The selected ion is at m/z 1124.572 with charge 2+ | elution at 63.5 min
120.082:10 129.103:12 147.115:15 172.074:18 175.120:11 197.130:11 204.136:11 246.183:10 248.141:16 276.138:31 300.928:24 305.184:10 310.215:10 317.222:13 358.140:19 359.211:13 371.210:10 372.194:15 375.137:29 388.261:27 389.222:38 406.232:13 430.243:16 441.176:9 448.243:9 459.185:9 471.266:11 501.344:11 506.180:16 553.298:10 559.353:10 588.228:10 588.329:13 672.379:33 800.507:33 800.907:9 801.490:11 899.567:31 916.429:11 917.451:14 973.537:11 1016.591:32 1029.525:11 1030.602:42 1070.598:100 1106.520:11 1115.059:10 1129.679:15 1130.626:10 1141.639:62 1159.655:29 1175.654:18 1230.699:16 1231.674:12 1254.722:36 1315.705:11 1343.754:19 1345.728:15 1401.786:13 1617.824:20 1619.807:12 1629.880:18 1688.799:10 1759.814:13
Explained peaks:
| m/z | ion |
|---|---|
| 175.120 | y1+ +R |
| 973.537 | y9+ |
| 1070.598 | y10+ +P |
| 1141.639 | y11+ +A |
| 1254.722 | y12+ +I |
| 1401.786 | y13+ +F |
| 1629.880 | y15+ +NN |
| 375.137 | b3+ +MNE |
| 506.180 | b4+ +M |
| 120.082 | imm F |
Top candidate: MNEMINNFIAPGLEDLAVTR
Probability correct: 0.99
Formula: C97H158N26O31S2 | Bond coverage: 9 of 19 | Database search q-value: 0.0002 | Observed mass: 2247.129 Da

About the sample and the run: The sample: material: bacterial cells; medium: meat simulation medium; time: exponential growth phase. Protease used: trypsin. For these measurements the instrument was Q Exactive HF-X and fragmentation was done by HCD.